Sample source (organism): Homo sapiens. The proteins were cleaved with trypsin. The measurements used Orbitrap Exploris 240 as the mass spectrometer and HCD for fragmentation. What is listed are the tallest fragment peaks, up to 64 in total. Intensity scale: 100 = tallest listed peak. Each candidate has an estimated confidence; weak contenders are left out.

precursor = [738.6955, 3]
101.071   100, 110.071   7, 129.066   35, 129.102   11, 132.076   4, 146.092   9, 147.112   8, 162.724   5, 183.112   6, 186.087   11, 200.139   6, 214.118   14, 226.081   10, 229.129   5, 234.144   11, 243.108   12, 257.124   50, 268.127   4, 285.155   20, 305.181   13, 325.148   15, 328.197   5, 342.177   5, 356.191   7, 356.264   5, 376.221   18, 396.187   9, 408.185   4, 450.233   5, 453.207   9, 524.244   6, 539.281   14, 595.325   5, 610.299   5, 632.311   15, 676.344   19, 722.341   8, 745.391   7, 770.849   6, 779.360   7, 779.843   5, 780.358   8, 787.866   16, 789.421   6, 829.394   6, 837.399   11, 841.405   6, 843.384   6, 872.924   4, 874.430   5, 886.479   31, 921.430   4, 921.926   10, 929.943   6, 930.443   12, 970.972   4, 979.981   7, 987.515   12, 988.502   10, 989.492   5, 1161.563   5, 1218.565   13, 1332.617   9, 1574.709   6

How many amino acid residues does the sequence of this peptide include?
A total of 21 residues.

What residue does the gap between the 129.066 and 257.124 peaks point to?
Gap: 128.058 | Match: glutamine (Q) | Residue mass: 128.059

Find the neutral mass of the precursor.
That works out to 2213.065 Da: (m/z − 1.00728) × 3.

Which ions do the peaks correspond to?
147.112 is y1 +K | 234.144 is y2 +S | 305.181 is y3 +A | 376.221 is y4 +A | 539.281 is y5 +Y | 676.344 is y6 +H | 789.421 is y7 +L | 886.479 is y8 +P | 987.515 is y9 +T | 1161.563 is y10 +C[Propionamide] | 1332.617 is y12 +NG | 787.866 is y14++ +NQ | 837.399 is y15++ +V | 872.924 is y16++ +A | 929.943 is y17++ +N | 129.066 is b2 +GA | 257.124 is b3 +Q | 356.191 is b4 +V | 129.102 is y1-H2O | 722.341 is y13-NH3++ | 779.360 is y14-NH3++ | 921.430 is y17-NH3++ | 970.972 is y18-NH3++ | 453.207 is b5-NH3 | 524.244 is b6-NH3 | 829.394 is b16-H2O++ | 101.071 is a2 | 229.129 is a3 | 328.197 is a4 | 186.087 is int. NA | 214.118 is int. VN | 243.108 is int. NQ | 285.155 is int. VNA | 342.177 is int. QVN | 110.071 is immonium H | 930.443 is y17++ isotope

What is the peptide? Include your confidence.
GAQVNAVNQNGC[Propionamide]TPLHYAASK [0.90]